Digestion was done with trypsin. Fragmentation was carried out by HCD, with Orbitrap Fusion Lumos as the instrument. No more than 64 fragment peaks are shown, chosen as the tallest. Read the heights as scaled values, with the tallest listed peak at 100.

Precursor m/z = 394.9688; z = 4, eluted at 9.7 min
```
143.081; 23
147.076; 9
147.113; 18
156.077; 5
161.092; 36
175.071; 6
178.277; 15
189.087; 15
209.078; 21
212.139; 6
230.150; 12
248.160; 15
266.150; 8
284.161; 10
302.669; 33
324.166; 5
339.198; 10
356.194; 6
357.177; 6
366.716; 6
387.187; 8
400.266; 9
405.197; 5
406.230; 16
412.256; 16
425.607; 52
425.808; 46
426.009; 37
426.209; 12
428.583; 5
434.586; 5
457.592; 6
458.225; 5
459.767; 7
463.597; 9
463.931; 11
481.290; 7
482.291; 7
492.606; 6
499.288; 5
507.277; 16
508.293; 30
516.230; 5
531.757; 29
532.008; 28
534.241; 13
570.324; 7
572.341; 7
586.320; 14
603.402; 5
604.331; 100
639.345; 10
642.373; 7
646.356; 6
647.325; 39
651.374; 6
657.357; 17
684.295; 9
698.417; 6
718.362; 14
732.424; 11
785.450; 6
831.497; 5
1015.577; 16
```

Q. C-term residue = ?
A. Lysine, K.

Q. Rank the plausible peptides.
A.
- TSSGTKPSVKPTSATK (almost certain, 99%)

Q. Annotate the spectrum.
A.
604.331  y6
161.092  a2
302.669  y6^2
508.293  y10^2
147.113  y1
412.256  KPSV internal
507.277  y5
1015.577  y10
406.230  y4
248.160  y2
189.087  b2
586.320  b12^2
230.150  y2-H2O
732.424  y7
463.931  y14^3 13C
339.198  y10^3
284.161  PSV internal
463.597  y14^3
147.076  SS-CO internal
266.150  PSV-H2O internal
459.767  y9^2
572.341  y11^2
642.373  y13-H2O^2
366.716  y7^2
651.374  y13^2
492.606  y15^3
175.071  SS internal
357.177  PTSA internal
458.225  PTSAT internal
499.288  y10-H2O^2
434.586  y13^3
831.497  y8

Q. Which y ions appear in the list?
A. y1, y2, y4, y5, y6, y7, y8, y9, y10, y11, y13, y14 and y15.